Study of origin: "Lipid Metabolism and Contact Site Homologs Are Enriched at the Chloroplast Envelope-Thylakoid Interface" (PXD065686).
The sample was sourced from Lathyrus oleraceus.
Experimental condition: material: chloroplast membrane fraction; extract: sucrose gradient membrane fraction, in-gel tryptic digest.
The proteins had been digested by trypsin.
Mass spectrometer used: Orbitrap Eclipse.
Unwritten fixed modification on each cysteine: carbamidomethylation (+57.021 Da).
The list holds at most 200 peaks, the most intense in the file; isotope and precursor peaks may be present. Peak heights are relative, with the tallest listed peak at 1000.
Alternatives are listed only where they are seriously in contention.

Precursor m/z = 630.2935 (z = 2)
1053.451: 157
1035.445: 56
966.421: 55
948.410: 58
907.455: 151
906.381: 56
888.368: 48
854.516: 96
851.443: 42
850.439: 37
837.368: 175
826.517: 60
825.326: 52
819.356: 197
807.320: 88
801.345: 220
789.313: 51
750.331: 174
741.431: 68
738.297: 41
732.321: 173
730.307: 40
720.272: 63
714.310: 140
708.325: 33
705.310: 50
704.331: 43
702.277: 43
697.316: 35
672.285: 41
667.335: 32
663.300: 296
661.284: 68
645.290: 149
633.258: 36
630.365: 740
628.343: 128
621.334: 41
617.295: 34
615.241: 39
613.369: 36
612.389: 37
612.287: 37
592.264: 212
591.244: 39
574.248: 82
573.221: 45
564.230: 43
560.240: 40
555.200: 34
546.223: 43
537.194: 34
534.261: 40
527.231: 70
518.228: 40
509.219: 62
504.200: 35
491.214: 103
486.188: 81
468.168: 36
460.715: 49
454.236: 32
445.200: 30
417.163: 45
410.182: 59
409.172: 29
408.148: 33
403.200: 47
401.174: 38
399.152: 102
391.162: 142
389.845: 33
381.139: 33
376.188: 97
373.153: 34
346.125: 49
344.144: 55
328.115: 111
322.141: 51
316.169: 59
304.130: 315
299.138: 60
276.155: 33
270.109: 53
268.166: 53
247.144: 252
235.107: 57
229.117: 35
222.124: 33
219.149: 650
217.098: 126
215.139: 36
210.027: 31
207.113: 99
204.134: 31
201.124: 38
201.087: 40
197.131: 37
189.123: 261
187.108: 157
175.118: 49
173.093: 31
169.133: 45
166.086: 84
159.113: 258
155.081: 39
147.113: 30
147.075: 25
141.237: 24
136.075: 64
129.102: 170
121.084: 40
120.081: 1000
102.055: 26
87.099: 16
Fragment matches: y2 +VA (189.123) | y3 +S (276.155) | b2 +FV (247.144) | b3 +E (376.188) | b4 +D (491.214) | b5 +T (592.264) | b6 +A (663.300) | b7 +S (750.331) | b8 +S (837.368) | b5-H2O (574.248) | b6-H2O (645.290) | b7-H2O (732.321) | b8-H2O (819.356) | b9-H2O (966.421) | b10-H2O (1053.451) | a2 (219.149) | int. TA-H2O (155.081) | int. SV-CO (159.113) | int. TA (173.093) | int. SV (187.108) | int. VE-CO (201.124) | int. SF-CO (207.113) | int. SF-H2O (217.098) | int. VE (229.117) | int. SF (235.107) | int. SSF-H2O (304.130) | int. SSF (322.141) | int. EDT-H2O (328.115) | int. VED (344.144) | int. EDT (346.125) | int. SSFS (409.172) | int. EDTA (417.163) | imm. E (102.055) | imm. F (120.081) | imm. F isotope (121.084)
Plausible peptides:
1. FVEDTASSFSVA | confident, 99%
Modifications: none
Theoretical neutral mass: 1258.5717 Da
Precursor mass error: +0.6 ppm
Bond coverage: 9 of 11
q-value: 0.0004
Precursor neutral mass: 1258.572 Da